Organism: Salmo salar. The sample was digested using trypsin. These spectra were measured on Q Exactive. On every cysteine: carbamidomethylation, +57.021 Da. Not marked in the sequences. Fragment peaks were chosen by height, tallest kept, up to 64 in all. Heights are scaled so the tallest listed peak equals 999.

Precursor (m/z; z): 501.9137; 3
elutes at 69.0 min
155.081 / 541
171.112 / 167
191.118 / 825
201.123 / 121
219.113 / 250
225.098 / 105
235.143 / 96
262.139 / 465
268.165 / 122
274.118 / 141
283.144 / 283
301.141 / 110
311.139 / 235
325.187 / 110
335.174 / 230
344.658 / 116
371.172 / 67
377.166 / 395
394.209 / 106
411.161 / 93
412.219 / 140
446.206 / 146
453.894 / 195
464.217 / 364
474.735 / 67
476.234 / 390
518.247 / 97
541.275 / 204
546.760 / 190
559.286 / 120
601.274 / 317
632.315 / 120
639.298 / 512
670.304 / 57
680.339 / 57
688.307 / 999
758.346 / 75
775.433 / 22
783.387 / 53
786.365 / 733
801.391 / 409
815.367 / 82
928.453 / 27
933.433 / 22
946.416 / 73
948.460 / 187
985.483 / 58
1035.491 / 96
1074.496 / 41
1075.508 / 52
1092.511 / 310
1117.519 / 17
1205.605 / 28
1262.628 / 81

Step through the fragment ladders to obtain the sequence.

A precursor at m/z 501.9137 with charge 3+ means a neutral mass of 1502.719 Da.

y series, read from the C-terminus, starting from water plus a proton (19.018):
y? 335.174: +316.156 = a gap, left open
y? 464.217: +129.043 = E
y? 601.274: +137.057 = H
y? 688.307: +87.033 = S
y? 801.391: +113.084 = L/I
y? 948.460: +147.069 = F
y? 1035.491: +87.031 = S
y? 1092.511: +57.020 = G
y? 1205.605: +113.094 = L/I
y? 1262.628: +57.023 = G
Interval from the last y ion to the full peptide (MH+): 241.10 = a gap, left open

Together the steps give [241.10]GLGSFLSHE[316.156], with each open stretch written as its mass. L = Leu or Ile.

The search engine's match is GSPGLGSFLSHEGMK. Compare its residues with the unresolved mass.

The gap of 241.10 is GSP, calculated 241.106.
The gap of 316.156 is GMK, calculated 316.157.
Whole peptide: calculated 1502.719 Da, measured 1502.719.

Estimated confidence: very strong
Annotated peaks: y3 at 335.174 | y4 at 464.217 | y5 at 601.274 | y5++ at 301.141 | y6 at 688.307 | y6++ at 344.658 | y7 at 801.391 | y8 at 948.460 | y8++ at 474.735 | y9 at 1035.491 | y9++ at 518.247 | y10 at 1092.511 | y10++ at 546.760 | y11 at 1205.605 | y12 at 1262.628 | y13++ at 680.339 | y13+++ at 453.894 | b5 at 412.219 | y4-H2O at 446.206 | y7-H2O at 783.387 | y10-H2O at 1074.496 | b5-H2O at 394.209 | int. PGL at 268.165 | int. PGLG at 325.187 | int. SHEG at 411.161 | int. PGLGSF at 559.286 | y10-H2O isotope at 1075.508
Probably mixed in: AFFYVDDK/2 at m/z 502.74, with b2 at 219.113 | y2 at 262.139 | y3 at 377.166 | y4 at 476.234 | y5 at 639.298 | y6 at 786.365 | y7 at 933.433